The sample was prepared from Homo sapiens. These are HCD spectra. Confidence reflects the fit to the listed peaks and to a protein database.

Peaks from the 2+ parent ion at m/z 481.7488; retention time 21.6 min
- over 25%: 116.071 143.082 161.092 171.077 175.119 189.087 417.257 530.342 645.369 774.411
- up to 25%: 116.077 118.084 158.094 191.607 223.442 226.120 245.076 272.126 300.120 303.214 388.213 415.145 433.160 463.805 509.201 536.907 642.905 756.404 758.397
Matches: {"STEDINKR": 0.99}
PTMs: none | Chemical formula: C38H67N13O16 | Precursor error: +0.2 ppm | Explained intensity: 80% | Bond coverage: 6 of 7 | Protein: Cyclin-dependent kinase 16 (CDK16, Q00536) | Location: 110-117 | Species: Homo sapiens | Precursor neutral mass: 961.483 Da
Ions assigned: [(175.119, "y1"), (303.214, "y2"), (417.257, "y3"), (530.342, "y4"), (645.369, "y5"), (774.411, "y6"), (189.087, "b2"), (433.160, "b4"), (158.094, "y1-17"), (756.404, "y6-18"), (171.077, "b2-18"), (300.120, "b3-18"), (415.145, "b4-18"), (161.092, "a2"), (245.076, "int(ED)")]